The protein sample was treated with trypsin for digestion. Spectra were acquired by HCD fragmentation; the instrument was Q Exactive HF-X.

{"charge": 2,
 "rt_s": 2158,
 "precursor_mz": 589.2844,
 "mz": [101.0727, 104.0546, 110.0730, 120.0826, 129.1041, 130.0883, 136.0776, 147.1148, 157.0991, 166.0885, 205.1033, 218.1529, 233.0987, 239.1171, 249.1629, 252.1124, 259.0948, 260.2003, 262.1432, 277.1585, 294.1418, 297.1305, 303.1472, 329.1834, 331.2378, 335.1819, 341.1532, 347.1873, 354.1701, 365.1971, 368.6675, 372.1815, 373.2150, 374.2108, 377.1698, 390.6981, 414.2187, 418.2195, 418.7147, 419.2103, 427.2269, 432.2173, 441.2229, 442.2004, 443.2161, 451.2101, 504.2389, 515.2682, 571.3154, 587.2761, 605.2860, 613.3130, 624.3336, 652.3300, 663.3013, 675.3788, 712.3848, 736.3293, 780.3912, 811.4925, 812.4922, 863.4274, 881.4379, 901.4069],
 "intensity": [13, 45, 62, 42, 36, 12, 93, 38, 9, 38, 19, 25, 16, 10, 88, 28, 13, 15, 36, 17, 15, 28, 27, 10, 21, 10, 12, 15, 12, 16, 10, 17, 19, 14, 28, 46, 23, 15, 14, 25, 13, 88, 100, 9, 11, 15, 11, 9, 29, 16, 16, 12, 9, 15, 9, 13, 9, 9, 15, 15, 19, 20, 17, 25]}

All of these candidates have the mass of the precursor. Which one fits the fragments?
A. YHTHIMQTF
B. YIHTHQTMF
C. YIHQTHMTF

B
Matched ions (b and y): 2 for A, 13 for B and 7 for C.

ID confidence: confident
Fragment ions: {"Imm-Q": 101.0727, "Imm-M": 104.0546, "Imm-H": 110.0730, "Imm-F": 120.0826, "Imm-Y": 136.0776, "y1+": 166.0885, "TM-CO internal": 205.1033, "TM internal": 233.0987, "HT internal": 239.1171, "a2+": 249.1629, "b2+": 277.1585, "y2+": 297.1305, "b6++": 390.6981, "b3+": 414.2187, "b7-H2O++": 432.2173, "b7++": 441.2229, "y7-H2O++": 442.2004, "y7++": 451.2101, "HTHQ internal": 504.2389, "b4+": 515.2682, "a5+": 624.3336, "b5+": 652.3300, "y5+": 663.3013, "b6+": 780.3912, "b7-H2O+": 863.4274, "b7+": 881.4379, "y7+": 901.4069}